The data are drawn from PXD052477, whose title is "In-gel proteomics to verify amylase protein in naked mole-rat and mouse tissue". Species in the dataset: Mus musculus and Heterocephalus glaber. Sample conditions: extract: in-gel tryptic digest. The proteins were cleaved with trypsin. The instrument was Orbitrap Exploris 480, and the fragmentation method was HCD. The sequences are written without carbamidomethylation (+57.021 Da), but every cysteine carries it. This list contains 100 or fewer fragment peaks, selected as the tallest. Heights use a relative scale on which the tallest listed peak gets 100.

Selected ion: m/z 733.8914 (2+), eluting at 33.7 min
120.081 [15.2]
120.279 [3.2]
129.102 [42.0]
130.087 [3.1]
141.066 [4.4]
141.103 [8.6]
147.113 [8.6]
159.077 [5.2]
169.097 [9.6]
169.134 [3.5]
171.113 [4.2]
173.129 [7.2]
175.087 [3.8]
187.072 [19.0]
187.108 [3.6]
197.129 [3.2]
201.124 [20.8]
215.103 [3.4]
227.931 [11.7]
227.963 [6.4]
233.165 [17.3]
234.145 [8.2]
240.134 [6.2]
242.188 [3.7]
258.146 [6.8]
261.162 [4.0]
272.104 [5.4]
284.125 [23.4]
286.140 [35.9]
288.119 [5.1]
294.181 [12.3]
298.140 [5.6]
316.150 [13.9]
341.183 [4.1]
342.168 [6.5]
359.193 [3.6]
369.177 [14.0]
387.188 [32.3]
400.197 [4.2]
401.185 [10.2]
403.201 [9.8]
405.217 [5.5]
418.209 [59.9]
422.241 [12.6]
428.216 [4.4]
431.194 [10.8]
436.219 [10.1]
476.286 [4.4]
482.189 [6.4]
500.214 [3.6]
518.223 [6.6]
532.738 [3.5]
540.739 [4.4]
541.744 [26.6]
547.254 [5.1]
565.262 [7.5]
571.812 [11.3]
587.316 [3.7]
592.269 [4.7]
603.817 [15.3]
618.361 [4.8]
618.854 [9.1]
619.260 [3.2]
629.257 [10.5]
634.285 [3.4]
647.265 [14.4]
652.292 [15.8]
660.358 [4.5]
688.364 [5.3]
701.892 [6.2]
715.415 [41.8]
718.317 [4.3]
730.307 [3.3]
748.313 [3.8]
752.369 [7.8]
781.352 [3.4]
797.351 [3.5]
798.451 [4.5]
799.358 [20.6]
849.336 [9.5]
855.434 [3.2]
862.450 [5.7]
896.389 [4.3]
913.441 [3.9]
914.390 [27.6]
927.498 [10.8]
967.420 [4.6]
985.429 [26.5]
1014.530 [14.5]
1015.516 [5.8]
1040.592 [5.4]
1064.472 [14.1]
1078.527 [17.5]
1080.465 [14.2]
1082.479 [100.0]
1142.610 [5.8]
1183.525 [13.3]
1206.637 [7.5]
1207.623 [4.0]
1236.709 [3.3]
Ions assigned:
y1 147.113
y2 294.181
y3 422.241
y5 618.361
y6 715.415
y7 862.450
y9 1078.527
y10 1206.637
y10^2 603.817
y11^2 660.358
b2 261.162
b4 476.286
b6 752.369
y1-18 129.102
y1-17 130.087
y3-17 405.217
y7-64 798.451
y8-64 927.498
y9-64 1014.530
y10-64^2 571.812
b5-18 587.316
b6-64 688.364
a2 233.165
precursor-64^2 701.892
immonium F 120.081
Match: FLKSEM[+15.9949]PPVQFK
Conf.: 99%
Not ruled out: n/a
Mods: oxidation on M6
Theoretical neutral mass: 1465.7639 Da
Share of listed intensity explained: 26%
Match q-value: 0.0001
Measured neutral mass: 1465.768 Da
Stretches of unproven order: P8-V9